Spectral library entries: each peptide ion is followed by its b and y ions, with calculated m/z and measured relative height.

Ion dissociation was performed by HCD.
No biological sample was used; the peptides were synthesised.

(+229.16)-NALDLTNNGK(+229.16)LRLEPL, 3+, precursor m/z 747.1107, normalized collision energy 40
m/z: 1483.879; Int: 30 "y11"
m/z: 1382.832; Int: 70 "y10"
m/z: 1268.789; Int: 60 "y9"
m/z: 1154.746; Int: 50 "y8"
m/z: 1085.579; Int: 40 "b8"
m/z: 1006.089; Int: 20 "b14^2+"
m/z: 971.536; Int: 70 "b7"
m/z: 948.559; Int: 30 "y15^2+"
m/z: 913.041; Int: 40 "y14^2+"
m/z: 857.493; Int: 110 "b6"
m/z: 856.499; Int: 70 "y13^2+"
m/z: 806.975; Int: 60 "b11^2+"
m/z: 798.985; Int: 180 "y12^2+"
m/z: 756.445; Int: 200 "b5"
m/z: 750.433; Int: 100 "b10^2+"
m/z: 742.443; Int: 120 "y11^2+"
m/z: 740.466; Int: 50 "y6"
m/z: 691.919; Int: 50 "y10^2+"
m/z: 643.361; Int: 999 "b4"
m/z: 634.898; Int: 50 "y9^2+"
m/z: 627.382; Int: 70 "y5"
m/z: 577.877; Int: 40 "y8^2+"
m/z: 528.334; Int: 220 "b3"
m/z: 415.250; Int: 420 "b2"
m/z: 344.213; Int: 380 "b1"
m/z: 229.155; Int: 509 "y2"
m/z: 132.102; Int: 40 "y1"

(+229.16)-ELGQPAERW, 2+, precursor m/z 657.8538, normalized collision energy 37
m/z: 956.495; Int: 400 "y8"
m/z: 954.509; Int: 220 "b7"
m/z: 843.411; Int: 220 "y7"
m/z: 825.467; Int: 160 "b6"
m/z: 786.389; Int: 40 "y6"
m/z: 754.430; Int: 40 "b5"
m/z: 657.377; Int: 999 "b4"
m/z: 555.809; Int: 150 "b8^2+"
m/z: 529.318; Int: 250 "b3"
m/z: 490.241; Int: 30 "y3"
m/z: 361.198; Int: 150 "y2"
m/z: 359.213; Int: 370 "b1"
m/z: 205.097; Int: 80 "y1"

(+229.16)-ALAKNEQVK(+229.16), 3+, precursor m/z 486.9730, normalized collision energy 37
m/z: 846.488; Int: 70 "y5"
m/z: 732.445; Int: 270 "y4"
m/z: 613.423; Int: 230 "b4"
m/z: 603.403; Int: 240 "y3"
m/z: 485.328; Int: 659 "b3"
m/z: 475.344; Int: 649 "y2"
m/z: 428.758; Int: 200 "b6^2+"
m/z: 414.291; Int: 599 "b2"
m/z: 376.276; Int: 999 "y1"
m/z: 364.237; Int: 120 "b5^2+"
m/z: 301.207; Int: 280 "b1"

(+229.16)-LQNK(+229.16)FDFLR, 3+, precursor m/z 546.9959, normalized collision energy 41
m/z: 1168.668; Int: 30 "y7"
m/z: 732.934; Int: 100 "b8^2+"
m/z: 697.367; Int: 60 "y5"
m/z: 676.392; Int: 110 "b7^2+"
m/z: 648.867; Int: 60 "y8^2+"
m/z: 602.858; Int: 999 "b6^2+"
m/z: 585.356; Int: 60 "b3"
m/z: 584.837; Int: 20 "y7^2+"
m/z: 550.298; Int: 60 "y4"
m/z: 545.345; Int: 50 "b5^2+"
m/z: 527.816; Int: 20 "y6^2+"
m/z: 471.810; Int: 170 "b4^2+"
m/z: 471.313; Int: 170 "b2"
m/z: 435.271; Int: 659 "y3"
m/z: 343.254; Int: 190 "b1"
m/z: 288.203; Int: 50 "y2"
m/z: 175.119; Int: 699 "y1"

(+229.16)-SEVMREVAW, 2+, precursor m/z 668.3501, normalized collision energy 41
m/z: 1019.498; Int: 100 "y8"
m/z: 890.455; Int: 230 "y7"
m/z: 791.387; Int: 100 "y6"
m/z: 676.354; Int: 519 "b4"
m/z: 660.346; Int: 90 "y5"
m/z: 566.305; Int: 150 "b8^2+"
m/z: 545.313; Int: 999 "b3"
m/z: 530.787; Int: 120 "b7^2+"
m/z: 481.252; Int: 250 "b6^2+"
m/z: 446.245; Int: 629 "b2"
m/z: 416.731; Int: 300 "b5^2+"
m/z: 396.197; Int: 20 "y6^2+"
m/z: 317.202; Int: 160 "b1"
m/z: 276.134; Int: 160 "y2"
m/z: 205.097; Int: 360 "y1"

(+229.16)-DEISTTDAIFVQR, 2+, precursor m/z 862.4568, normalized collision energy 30
m/z: 1549.795; Int: 60 "b12"
m/z: 1421.736; Int: 60 "b11"
m/z: 1379.717; Int: 160 "y12"
m/z: 1322.668; Int: 110 "b10"
m/z: 1250.674; Int: 170 "y11"
m/z: 1175.599; Int: 250 "b9"
m/z: 1137.590; Int: 320 "y10"
m/z: 1062.515; Int: 330 "b8"
m/z: 1050.558; Int: 100 "y9"
m/z: 991.478; Int: 629 "b7"
m/z: 949.510; Int: 100 "y8"
m/z: 876.451; Int: 60 "b6"
m/z: 775.404; Int: 100 "b5"
m/z: 733.436; Int: 999 "y6"
m/z: 674.356; Int: 170 "b4"
m/z: 662.398; Int: 60 "y5"
m/z: 587.324; Int: 430 "b3"
m/z: 549.314; Int: 120 "y4"
m/z: 474.240; Int: 699 "b2"
m/z: 402.246; Int: 70 "y3"
m/z: 345.197; Int: 509 "b1"
m/z: 303.178; Int: 100 "y2"
m/z: 175.119; Int: 420 "y1"

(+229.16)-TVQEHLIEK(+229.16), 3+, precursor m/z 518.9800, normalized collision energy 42
m/z: 868.545; Int: 20 "y5"
m/z: 824.446; Int: 80 "b5"
m/z: 731.486; Int: 250 "y4"
m/z: 687.387; Int: 999 "b4"
m/z: 618.402; Int: 679 "y3"
m/z: 558.345; Int: 569 "b3"
m/z: 505.318; Int: 689 "y2"
m/z: 469.269; Int: 50 "b6^2+"
m/z: 434.776; Int: 30 "y5^2+"
m/z: 430.286; Int: 420 "b2"
m/z: 412.727; Int: 729 "b5^2+"
m/z: 376.276; Int: 490 "y1"
m/z: 331.218; Int: 200 "b1"

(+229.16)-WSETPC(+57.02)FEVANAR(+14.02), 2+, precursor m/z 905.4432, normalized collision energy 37
m/z: 1621.752; Int: 30 "b12"
m/z: 1550.715; Int: 50 "b11"
m/z: 1436.672; Int: 50 "b10"
m/z: 1394.637; Int: 410 "y12"
m/z: 1365.635; Int: 70 "b9"
m/z: 1307.605; Int: 150 "y11"
m/z: 1266.566; Int: 300 "b8"
m/z: 1178.562; Int: 270 "y10"
m/z: 1137.524; Int: 110 "b7"
m/z: 1077.515; Int: 729 "y9"
m/z: 990.455; Int: 280 "b6"
m/z: 980.462; Int: 60 "y8"
m/z: 830.425; Int: 10 "b5"
m/z: 820.431; Int: 90 "y7"
m/z: 733.372; Int: 999 "b4"
m/z: 673.363; Int: 100 "y6"
m/z: 632.324; Int: 849 "b3"
m/z: 544.320; Int: 360 "y5"
m/z: 539.261; Int: 20 "y9^2+"
m/z: 503.282; Int: 380 "b2"
m/z: 445.252; Int: 140 "y4"
m/z: 416.250; Int: 719 "b1"
m/z: 374.215; Int: 70 "y3"
m/z: 260.172; Int: 120 "y2"
m/z: 189.135; Int: 619 "y1"

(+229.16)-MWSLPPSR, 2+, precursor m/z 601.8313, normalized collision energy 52
m/z: 842.452; Int: 30 "y7"
m/z: 747.406; Int: 80 "b4"
m/z: 656.373; Int: 50 "y6"
m/z: 634.322; Int: 649 "b3"
m/z: 569.341; Int: 40 "y5"
m/z: 547.290; Int: 519 "b2"
m/z: 456.257; Int: 500 "y4"
m/z: 361.211; Int: 999 "b1"
m/z: 359.204; Int: 440 "y3"
m/z: 262.151; Int: 50 "y2"
m/z: 175.119; Int: 919 "y1"

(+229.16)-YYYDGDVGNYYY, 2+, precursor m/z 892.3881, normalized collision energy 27
m/z: 1439.632; Int: 420 "b10"
m/z: 1276.568; Int: 809 "b9"
m/z: 1162.525; Int: 230 "b8"
m/z: 1105.504; Int: 490 "b7"
m/z: 1006.436; Int: 999 "b6"
m/z: 834.387; Int: 180 "b4"
m/z: 719.360; Int: 90 "b3"
m/z: 556.297; Int: 80 "b2"
m/z: 345.145; Int: 270 "y2"
m/z: 182.081; Int: 40 "y1"

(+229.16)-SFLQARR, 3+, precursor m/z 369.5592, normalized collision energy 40
m/z: 705.413; Int: 40 "b4"
m/z: 643.400; Int: 30 "y5"
m/z: 577.355; Int: 100 "b3"
m/z: 530.316; Int: 40 "y4"
m/z: 464.271; Int: 659 "b2"
m/z: 402.257; Int: 40 "y3"
m/z: 395.738; Int: 70 "y6^2+"
m/z: 331.220; Int: 20 "y2"
m/z: 322.204; Int: 60 "y5^2+"
m/z: 317.202; Int: 999 "b1"
m/z: 265.662; Int: 40 "y4^2+"
m/z: 201.632; Int: 20 "y3^2+"
m/z: 175.119; Int: 959 "y1"

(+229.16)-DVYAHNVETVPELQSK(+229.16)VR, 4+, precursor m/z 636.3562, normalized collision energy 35
m/z: 1385.831; Int: 10 "y10"
m/z: 1284.784; Int: 10 "y9"
m/z: 1185.715; Int: 230 "y8"
m/z: 1088.662; Int: 10 "y7"
m/z: 959.620; Int: 20 "y6"
m/z: 864.496; Int: 90 "y13^2+"
m/z: 846.536; Int: 20 "y5"
m/z: 815.425; Int: 40 "b5"
m/z: 807.475; Int: 130 "y12^2+"
m/z: 757.941; Int: 270 "y11^2+"
m/z: 718.477; Int: 20 "y4"
m/z: 693.419; Int: 200 "y10^2+"
m/z: 678.366; Int: 799 "b4"
m/z: 642.896; Int: 130 "y9^2+"
m/z: 629.817; Int: 30 "b9^2+"
m/z: 622.353; Int: 40 "y14^3+"
m/z: 607.329; Int: 400 "b3"
m/z: 593.361; Int: 919 "y8^2+"
m/z: 579.293; Int: 100 "b8^2+"
m/z: 544.835; Int: 30 "y7^2+"
m/z: 514.772; Int: 170 "b7^2+"
m/z: 480.314; Int: 230 "y6^2+"
m/z: 465.238; Int: 999 "b6^2+"
m/z: 444.266; Int: 230 "b2"
m/z: 423.772; Int: 20 "y5^2+"
m/z: 408.216; Int: 749 "b5^2+"
m/z: 395.910; Int: 20 "y8^3+"
m/z: 359.742; Int: 20 "y4^2+"
m/z: 345.197; Int: 170 "b1"
m/z: 274.187; Int: 20 "y2"
m/z: 175.119; Int: 140 "y1"